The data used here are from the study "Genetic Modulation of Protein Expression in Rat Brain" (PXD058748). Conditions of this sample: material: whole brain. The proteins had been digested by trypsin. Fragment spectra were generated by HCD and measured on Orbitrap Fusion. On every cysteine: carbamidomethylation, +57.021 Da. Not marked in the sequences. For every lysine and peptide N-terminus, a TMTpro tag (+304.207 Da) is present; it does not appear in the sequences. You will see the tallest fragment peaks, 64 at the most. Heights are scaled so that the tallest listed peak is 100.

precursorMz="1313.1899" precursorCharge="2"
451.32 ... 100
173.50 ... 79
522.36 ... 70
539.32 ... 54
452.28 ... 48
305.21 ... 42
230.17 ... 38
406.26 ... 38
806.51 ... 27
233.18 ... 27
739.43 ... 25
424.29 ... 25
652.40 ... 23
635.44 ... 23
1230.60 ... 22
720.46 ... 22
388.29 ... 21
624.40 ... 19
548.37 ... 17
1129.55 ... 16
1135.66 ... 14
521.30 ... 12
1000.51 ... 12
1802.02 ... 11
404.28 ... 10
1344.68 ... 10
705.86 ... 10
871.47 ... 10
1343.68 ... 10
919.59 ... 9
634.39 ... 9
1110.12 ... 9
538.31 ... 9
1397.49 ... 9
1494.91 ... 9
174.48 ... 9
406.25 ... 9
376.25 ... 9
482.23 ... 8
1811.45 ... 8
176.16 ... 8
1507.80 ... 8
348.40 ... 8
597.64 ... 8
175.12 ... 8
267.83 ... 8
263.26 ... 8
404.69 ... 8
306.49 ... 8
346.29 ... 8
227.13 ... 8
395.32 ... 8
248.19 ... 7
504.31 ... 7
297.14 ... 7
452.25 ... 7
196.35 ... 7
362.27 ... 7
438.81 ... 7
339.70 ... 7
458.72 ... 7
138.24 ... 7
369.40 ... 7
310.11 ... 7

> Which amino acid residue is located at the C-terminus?
K, lysine.

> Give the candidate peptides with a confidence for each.
FSLSCTETLM(+15.99)SELGNIAK
Confidence in the match: 0.99

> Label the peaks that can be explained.
305.21 (whole tag), 424.29 (a1), 451.32 (y1), 452.28 (b1), 521.30 (b2-H2O), 522.36 (y2), 539.32 (b2), 624.40 (a3), 634.39 (b3-H2O), 635.44 (y3), 652.40 (b3), 739.43 (b4), 806.51 (y5), 919.59 (y6), 1000.51 (b6), 1129.55 (b7), 1135.66 (y8), 1230.60 (b8), 1343.68 (b9), 1344.68 (b9 isotope)

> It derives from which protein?
Guanine deaminase (Gda, Q9WTT6), residues 214 to 231.

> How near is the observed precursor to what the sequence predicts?
Theory gives m/z 1313.1916; the error is then -1.3 ppm.

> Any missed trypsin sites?
The peptide contains none.

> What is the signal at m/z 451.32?
The signal at m/z 451.32 corresponds to y1, namely the last residue (K), charge 1+.